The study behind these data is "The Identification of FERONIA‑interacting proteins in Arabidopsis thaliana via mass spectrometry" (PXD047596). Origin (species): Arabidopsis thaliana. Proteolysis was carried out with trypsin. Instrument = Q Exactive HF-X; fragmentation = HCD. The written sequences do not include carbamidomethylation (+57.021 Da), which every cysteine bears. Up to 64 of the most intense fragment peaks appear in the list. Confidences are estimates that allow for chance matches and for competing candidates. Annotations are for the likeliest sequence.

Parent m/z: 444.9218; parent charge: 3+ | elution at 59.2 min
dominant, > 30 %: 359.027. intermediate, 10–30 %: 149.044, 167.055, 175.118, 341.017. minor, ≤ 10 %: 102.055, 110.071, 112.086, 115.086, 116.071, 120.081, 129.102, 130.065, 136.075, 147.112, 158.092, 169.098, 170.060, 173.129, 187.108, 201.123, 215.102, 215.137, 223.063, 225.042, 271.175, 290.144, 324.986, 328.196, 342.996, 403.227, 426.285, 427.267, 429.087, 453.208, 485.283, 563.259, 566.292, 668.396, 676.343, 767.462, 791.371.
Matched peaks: 175.118 -> y1 +R, 290.144 -> y2 +D, 453.208 -> y3 +Y, 566.292 -> y4 +I, 668.396 -> b6, 767.462 -> b7 +V, 158.092 -> y1-NH3, 112.086 -> imm. R-NH3, 136.075 -> imm. Y
Leading candidate: KPLTLDVIYDR
Conf.: fairly confident, 90%
Close rivals: none in contention
Formula: C61H101N15O18; Calculated mass: 1331.7449 Da; Mass error: -1.0 ppm; Backbone bonds with an ion: 5 of 10; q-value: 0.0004; Order not fixed by the main ion series: K1-D6